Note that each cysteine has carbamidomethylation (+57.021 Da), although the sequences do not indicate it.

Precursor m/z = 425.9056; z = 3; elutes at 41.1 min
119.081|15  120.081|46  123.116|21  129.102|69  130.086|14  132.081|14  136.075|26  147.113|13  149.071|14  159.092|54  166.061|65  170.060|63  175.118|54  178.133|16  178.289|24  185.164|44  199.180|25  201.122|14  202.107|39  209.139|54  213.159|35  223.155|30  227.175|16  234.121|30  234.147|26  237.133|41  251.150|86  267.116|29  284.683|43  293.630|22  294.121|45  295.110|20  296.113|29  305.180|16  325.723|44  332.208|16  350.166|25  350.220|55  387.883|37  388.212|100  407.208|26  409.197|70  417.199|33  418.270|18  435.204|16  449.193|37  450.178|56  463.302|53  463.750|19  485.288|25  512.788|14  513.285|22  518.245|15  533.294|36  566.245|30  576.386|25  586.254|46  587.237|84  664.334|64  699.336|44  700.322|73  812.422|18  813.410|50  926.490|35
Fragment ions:
m/z 175.118: y1 +R
m/z 450.178: y3 +N[+0.9840]C
m/z 587.237: y4 +H
m/z 294.121: y4^2
m/z 700.322: y5 +L
m/z 813.410: y6 +I
m/z 407.208: y6^2
m/z 926.490: y7 +L
m/z 463.750: y7^2
m/z 513.285: y8^2 +V
m/z 388.212: y9^3 +H
m/z 251.150: b2 +IH
m/z 350.220: b3 +V
m/z 463.302: b4 +L
m/z 576.386: b5 +I
m/z 332.208: b3-H2O
m/z 223.155: a2
Match: IHVLILHN[+0.9840]CR
Conf.: 0.80
Neutral mass: 1274.695 Da

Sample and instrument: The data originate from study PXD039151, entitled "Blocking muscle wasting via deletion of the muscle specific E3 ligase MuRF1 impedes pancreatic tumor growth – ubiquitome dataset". The sample analysed here came from Mus musculus. The protein sample was treated with trypsin for digestion. Recorded with HCD fragmentation (instrument: Orbitrap Fusion Lumos).